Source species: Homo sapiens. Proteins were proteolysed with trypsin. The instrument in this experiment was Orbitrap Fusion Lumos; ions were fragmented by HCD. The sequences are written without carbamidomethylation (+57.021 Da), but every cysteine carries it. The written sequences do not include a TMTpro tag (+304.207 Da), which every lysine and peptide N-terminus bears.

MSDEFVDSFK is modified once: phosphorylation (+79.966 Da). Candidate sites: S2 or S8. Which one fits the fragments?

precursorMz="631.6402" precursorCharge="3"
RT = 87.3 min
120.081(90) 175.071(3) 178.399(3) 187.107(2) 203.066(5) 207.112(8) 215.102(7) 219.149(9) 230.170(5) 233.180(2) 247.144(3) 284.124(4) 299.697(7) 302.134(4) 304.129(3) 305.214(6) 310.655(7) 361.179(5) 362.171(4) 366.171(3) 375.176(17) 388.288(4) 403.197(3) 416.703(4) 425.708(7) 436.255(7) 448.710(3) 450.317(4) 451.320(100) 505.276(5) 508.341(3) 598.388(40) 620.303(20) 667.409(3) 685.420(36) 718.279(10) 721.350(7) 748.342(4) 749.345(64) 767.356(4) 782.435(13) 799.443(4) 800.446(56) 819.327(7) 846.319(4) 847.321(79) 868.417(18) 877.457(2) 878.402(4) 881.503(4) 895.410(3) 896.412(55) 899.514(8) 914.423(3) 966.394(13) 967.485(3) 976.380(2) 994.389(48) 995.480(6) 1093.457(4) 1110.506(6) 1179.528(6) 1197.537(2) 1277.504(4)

S2 carries the modification: MS(ph)DEFVDSFK. The ion evidence from y4 at 800.446, b4 at 847.321 and b5 at 994.389 matches a modified S2 and not a modification on S8.

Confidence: 0.99
What each peak is: 451.320 [y1], 120.081 [Imm-F], 847.321 [b4], 749.345 [b4-H3PO4], 800.446 [y4], 896.412 [b5-H3PO4], 994.389 [b5], 598.388 [y2], 685.420 [y3], 620.303 [b3-H3PO4], 782.435 [y4-H2O], 966.394 [a5], 718.279 [b3], 219.149 [int. FV-CO], 899.514 [y5], 215.102 [int. VD], 819.327 [a4], 299.697 [y2(2+)], 436.255 [b1], 995.480 [b6-H3PO4], 305.214 [whole tag], 1110.506 [b7-H3PO4], 203.066 [int. DS], 505.276 [b2-H3PO4], 1277.504 [b8-H2O], 284.124 [int. VDS-H2O], 362.171 [int. FVD], 1093.457 [b6], 881.503 [y5-H2O], 302.134 [int. VDS], 247.144 [int. FV], 175.071 [int. DS-CO], 667.409 [y3-H2O], 1197.537 [b8-H3PO4], 187.107 [int. VD-CO], 976.380 [b5-H2O]